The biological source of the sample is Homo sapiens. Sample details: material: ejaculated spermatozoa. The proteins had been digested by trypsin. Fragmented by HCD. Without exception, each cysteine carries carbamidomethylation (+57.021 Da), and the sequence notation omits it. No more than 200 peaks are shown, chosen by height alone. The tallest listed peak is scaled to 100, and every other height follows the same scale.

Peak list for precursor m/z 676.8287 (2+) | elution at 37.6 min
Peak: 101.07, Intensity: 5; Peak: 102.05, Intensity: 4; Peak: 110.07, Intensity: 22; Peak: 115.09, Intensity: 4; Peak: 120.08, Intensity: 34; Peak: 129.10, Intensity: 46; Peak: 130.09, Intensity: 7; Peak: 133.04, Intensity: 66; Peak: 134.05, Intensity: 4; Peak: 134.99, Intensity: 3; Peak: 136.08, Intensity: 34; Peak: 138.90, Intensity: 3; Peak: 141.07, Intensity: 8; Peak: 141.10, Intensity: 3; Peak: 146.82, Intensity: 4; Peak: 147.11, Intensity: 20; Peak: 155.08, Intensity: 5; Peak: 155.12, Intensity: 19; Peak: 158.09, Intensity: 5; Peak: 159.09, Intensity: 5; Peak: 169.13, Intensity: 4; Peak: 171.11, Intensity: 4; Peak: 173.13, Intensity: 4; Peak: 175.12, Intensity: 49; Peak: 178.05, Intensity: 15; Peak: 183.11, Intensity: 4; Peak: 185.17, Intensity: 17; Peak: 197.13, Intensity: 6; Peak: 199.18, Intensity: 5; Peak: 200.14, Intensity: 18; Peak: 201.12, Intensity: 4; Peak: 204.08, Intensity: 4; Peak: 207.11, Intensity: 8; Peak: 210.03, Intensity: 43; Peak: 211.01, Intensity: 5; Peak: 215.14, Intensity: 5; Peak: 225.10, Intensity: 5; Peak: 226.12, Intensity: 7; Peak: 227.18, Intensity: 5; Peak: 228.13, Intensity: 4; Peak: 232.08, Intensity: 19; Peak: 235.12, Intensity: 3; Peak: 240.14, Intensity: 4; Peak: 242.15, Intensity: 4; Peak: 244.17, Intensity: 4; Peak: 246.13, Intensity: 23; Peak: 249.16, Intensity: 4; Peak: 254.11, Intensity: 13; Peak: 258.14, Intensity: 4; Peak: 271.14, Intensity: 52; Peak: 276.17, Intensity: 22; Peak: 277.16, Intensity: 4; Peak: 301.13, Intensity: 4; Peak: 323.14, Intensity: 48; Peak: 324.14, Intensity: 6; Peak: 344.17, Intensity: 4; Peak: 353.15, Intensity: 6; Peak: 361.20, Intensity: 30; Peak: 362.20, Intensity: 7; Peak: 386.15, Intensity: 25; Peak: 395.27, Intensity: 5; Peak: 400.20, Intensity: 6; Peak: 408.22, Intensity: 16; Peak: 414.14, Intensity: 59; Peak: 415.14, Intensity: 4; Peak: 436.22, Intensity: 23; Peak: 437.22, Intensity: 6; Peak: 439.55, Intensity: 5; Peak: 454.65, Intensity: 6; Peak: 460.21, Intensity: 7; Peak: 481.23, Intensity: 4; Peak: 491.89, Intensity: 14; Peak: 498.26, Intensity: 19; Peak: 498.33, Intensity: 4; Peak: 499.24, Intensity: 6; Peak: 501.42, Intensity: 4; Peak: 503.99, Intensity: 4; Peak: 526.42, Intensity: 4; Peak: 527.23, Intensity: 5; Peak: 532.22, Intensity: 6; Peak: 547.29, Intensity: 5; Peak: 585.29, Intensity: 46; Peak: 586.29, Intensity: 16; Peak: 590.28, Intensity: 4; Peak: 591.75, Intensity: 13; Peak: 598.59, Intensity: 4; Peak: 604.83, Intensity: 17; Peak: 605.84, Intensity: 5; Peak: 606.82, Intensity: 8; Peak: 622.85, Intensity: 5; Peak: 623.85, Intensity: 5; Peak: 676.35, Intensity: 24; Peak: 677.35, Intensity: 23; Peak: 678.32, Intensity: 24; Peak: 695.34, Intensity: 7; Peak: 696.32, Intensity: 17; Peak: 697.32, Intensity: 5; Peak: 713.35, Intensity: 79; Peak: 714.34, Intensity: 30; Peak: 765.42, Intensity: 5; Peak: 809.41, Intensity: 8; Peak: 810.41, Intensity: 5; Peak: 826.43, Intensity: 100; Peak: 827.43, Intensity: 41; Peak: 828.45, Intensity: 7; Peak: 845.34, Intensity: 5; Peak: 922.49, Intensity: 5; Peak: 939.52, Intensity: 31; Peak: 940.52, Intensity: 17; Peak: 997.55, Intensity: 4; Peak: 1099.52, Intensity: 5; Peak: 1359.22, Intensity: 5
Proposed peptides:
1) [-17.0265]-QAACIIQSHWR [almost certain]
Modifications: cyclisation to pyroglutamate on the N-terminus
Backbone bonds with an ion: 8 of 10
Source protein: IQ domain-containing protein F6 (IQCF6, A8MYZ5)
Residues: 67-77
Fragment ions: 101.07: imm(Q), 110.07: imm(H), 133.04: imm(C(cam)), 134.05: imm(C(cam)) isotope, 155.08: a2, 158.09: y1-NH3, 159.09: imm(W), 175.12: y1, 226.12: a3, 254.11: b3, 344.17: y2-NH3, 361.20: y2, 362.20: y2 isotope, 386.15: a4, 414.14: b4, 481.23: y3-NH3, 498.26: y3, 499.24: a5, 527.23: b5, 585.29: y4, 586.29: y4 isotope, 695.34: y5-H2O, 696.32: y5-NH3, 697.32: y5-NH3 isotope, 713.35: y5, 714.34: y5 isotope, 809.41: y6-NH3, 810.41: y6-NH3 isotope, 826.43: y6, 827.43: y6 isotope, 922.49: y7-NH3, 939.52: y7, 940.52: y7 isotope